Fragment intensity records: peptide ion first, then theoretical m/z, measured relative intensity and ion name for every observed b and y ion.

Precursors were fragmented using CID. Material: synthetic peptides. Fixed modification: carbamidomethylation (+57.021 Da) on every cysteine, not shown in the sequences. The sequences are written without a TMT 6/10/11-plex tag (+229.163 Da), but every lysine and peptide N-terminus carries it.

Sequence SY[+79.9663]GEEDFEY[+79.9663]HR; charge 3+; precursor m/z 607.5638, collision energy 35
175.119 : 110 "y1"
278.107 : 80 "y3(2+)"
312.178 : 140 "y2"
317.202 : 40 "b1"
342.629 : 90 "y4(2+)"
416.163 : 999 "y5(2+)"
473.676 : 559 "y6(2+)"
538.198 : 210 "y7(2+)"
555.208 : 919 "y3"
560.232 : 260 "b2"
602.719 : 40 "y8(2+)"
617.253 : 170 "b3"
631.230 : 30 "y9(2+)"
684.250 : 509 "y4"
746.296 : 619 "b4"
752.745 : 60 "y10(2+)"
823.786 : 260 "b10(2+)"
831.319 : 539 "y5"
875.339 : 360 "b5"
946.345 : 150 "y6"
990.365 : 699 "b6"
1075.388 : 30 "y7"
1137.434 : 70 "b7"
1266.476 : 20 "b8"
1509.506 : 20 "b9"

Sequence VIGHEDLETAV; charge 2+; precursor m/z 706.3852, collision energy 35
329.239 : 17 "b1"
383.226 : 34 "b5(2+)"
440.740 : 186 "b6(2+)"
442.323 : 17 "b2"
497.282 : 237 "b7(2+)"
561.803 : 999 "b8(2+)"
612.327 : 880 "b9(2+)"
636.403 : 51 "b4"
647.846 : 626 "b10(2+)"
765.446 : 68 "b5"
880.473 : 85 "b6"
993.557 : 85 "b7"
1122.599 : 85 "b8"

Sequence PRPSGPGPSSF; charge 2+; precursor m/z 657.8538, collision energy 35
253.118 : 79 "y2"
340.150 : 13 "y3"
362.719 : 26 "b5(2+)"
411.245 : 39 "b6(2+)"
437.203 : 158 "y4"
439.756 : 197 "b7(2+)"
483.324 : 210 "b2"
488.282 : 223 "b8(2+)"
494.225 : 53 "y5"
531.798 : 710 "b9(2+)"
575.314 : 999 "b10(2+)"
580.377 : 39 "b3"
591.277 : 329 "y6"
648.299 : 618 "y7"
667.409 : 66 "b4"
724.430 : 289 "b5"
821.483 : 53 "b6"
832.384 : 197 "y9"
878.505 : 355 "b7"
988.485 : 39 "y10"
1062.589 : 92 "b9"
1149.621 : 26 "b10"